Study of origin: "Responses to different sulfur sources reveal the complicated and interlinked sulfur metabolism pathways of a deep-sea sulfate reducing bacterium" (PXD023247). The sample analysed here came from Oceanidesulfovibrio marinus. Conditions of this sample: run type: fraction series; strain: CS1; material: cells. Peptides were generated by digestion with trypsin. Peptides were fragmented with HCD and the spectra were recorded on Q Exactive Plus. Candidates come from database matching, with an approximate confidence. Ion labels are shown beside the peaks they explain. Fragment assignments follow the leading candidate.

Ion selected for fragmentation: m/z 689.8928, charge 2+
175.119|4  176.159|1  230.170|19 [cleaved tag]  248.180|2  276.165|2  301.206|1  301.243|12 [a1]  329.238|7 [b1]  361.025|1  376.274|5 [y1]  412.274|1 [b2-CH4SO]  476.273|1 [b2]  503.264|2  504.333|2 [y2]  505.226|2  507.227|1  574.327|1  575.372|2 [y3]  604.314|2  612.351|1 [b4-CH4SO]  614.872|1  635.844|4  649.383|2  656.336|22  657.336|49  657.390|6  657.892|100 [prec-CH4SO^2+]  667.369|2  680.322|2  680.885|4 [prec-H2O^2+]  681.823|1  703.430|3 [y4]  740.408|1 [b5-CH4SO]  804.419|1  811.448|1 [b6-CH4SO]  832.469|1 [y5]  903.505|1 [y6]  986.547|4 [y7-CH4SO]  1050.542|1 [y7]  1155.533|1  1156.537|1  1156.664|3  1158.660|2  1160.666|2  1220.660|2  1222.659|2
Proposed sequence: [+229.1629]-VM[+15.9949]AEQAQK[+229.1629], 90%
Elemental formula: C53[13C]8H105N13[15N]2O18S
Mass error: +1.4 ppm
Share of listed intensity explained: 58%
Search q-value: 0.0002
Residues the ladder does not order: none